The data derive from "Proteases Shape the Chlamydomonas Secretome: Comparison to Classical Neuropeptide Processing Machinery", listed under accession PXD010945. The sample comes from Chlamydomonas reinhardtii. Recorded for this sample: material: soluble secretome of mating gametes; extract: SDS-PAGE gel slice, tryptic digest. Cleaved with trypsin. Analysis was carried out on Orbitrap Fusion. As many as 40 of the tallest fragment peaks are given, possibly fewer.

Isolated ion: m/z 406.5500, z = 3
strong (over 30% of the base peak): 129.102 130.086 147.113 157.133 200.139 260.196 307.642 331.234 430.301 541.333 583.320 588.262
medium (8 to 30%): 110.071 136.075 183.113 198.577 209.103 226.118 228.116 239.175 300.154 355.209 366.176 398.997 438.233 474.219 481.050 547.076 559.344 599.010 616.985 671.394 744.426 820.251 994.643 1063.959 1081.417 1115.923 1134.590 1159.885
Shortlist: {"DKETNAEVAIK": "99%"}
Mods: none; Molecular formula: C51H88N14O20; Theoretical neutral mass: 1216.6299 Da; Mass error: -1.4 ppm; Intensity explained: 43%; Cleavages seen: 7 of 10; Source protein: Uncharacterized protein (CHLRE_16g657350v5, A8J8I4); Position in protein: 66-76; Protein's organism: Chlamydomonas reinhardtii; Precursor neutral mass: 1216.628 Da
Peak identities: 430.301 is y4+ | 147.113 is y1+ | 331.234 is y3+ | 129.102 is y1-H2O+ | 130.086 is y1-NH3+ | 260.196 is y2+ | 588.262 is b5+ | 541.333 is y5-H2O+ | 474.219 is b4+ | 300.154 is AEV internal | 559.344 is y5+ | 744.426 is y7+ | 226.118 is b2-H2O+